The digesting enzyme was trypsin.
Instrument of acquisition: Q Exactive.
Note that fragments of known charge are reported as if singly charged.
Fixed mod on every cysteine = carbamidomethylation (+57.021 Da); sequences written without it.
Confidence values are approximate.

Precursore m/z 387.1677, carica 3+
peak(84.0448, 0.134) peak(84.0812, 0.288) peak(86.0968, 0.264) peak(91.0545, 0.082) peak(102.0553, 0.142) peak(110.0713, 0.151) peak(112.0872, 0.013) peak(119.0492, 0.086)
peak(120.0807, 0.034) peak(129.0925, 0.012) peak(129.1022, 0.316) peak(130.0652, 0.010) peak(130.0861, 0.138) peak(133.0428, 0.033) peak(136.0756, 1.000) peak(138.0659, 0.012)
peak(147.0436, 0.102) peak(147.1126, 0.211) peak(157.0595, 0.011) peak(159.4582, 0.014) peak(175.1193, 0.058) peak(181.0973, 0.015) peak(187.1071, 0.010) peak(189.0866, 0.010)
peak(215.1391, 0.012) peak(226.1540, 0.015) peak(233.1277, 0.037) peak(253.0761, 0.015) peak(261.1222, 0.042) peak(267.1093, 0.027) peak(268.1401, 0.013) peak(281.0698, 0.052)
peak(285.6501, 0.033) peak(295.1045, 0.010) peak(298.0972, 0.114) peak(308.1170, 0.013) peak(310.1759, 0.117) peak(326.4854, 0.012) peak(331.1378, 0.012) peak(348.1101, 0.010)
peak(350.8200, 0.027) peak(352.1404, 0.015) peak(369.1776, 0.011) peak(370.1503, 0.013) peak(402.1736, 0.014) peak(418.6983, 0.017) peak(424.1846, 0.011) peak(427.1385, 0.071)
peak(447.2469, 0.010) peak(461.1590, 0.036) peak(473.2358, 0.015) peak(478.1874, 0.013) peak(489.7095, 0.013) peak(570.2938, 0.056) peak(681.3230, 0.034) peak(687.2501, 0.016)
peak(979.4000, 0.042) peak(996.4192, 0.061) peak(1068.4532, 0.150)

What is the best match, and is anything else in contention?
#1 YCHEPYYK | 99%

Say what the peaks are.
Imm-Y at 136.08, y(1)-18 at 129.10, Imm-K-17 at 84.08, y(1) at 147.11, Imm-H at 110.07, Imm-E at 102.06, y(1)-17 at 130.09, Imm-E-18 at 84.04, y(2) at 310.18, int CH at 298.10, int CHE at 427.14, y(7) at 996.42, y(4) at 570.29, y(7)-17 at 979.40, int PY at 261.12, int PY-28 at 233.13, b(3) at 461.16, y(5)-18 at 681.32, Imm-C(cam) at 133.04, y(4)^2 at 285.65, int HE at 267.11, y(6)^2 at 418.70, b(5) at 687.25, y(3) at 473.24, y(7)-18^2 at 489.71, int PYY at 424.18

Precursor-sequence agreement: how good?
The m/z should be 387.1674 in theory, so the error is +0.7 ppm.

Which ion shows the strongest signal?
The peak at m/z 136.0756 belongs to Imm-Y, i.e. the immonium ion of tyrosine.